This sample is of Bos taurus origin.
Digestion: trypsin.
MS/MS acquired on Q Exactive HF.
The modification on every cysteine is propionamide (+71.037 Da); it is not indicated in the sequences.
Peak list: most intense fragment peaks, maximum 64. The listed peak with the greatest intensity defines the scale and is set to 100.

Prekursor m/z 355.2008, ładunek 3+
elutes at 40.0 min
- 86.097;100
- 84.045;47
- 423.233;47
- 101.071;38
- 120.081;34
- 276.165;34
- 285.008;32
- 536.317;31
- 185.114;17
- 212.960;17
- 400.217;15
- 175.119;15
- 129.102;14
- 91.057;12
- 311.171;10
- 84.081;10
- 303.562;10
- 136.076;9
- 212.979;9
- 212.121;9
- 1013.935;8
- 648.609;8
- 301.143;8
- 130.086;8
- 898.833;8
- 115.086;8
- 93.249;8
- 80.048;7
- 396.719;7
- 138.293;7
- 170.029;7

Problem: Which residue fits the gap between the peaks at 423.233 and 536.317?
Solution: The spacing of 113.084 matches leucine or isoleucine (L/I), whose residue mass is 113.084.

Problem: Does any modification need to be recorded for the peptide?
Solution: No.

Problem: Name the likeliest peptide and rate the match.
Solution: LSQAQLFTR
Reliability: 99%

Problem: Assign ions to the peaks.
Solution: imm. Q-NH3 at 84.05, imm. L/I at 86.10, imm. Q at 101.07, imm. F at 120.08, y1 at 175.12, y3^2 at 212.12, y2 at 276.17, b3-H2O at 311.17, b4 at 400.22, y3 at 423.23, y4 at 536.32

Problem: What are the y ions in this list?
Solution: y1, y2, y3 and y4.

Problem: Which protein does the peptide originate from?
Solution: Acyl-coenzyme A thioesterase THEM4 (THEM4, A1A4L1), residues 105 to 113.

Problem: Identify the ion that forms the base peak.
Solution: m/z 86.097 is imm. L/I: the immonium ion of leucine or isoleucine.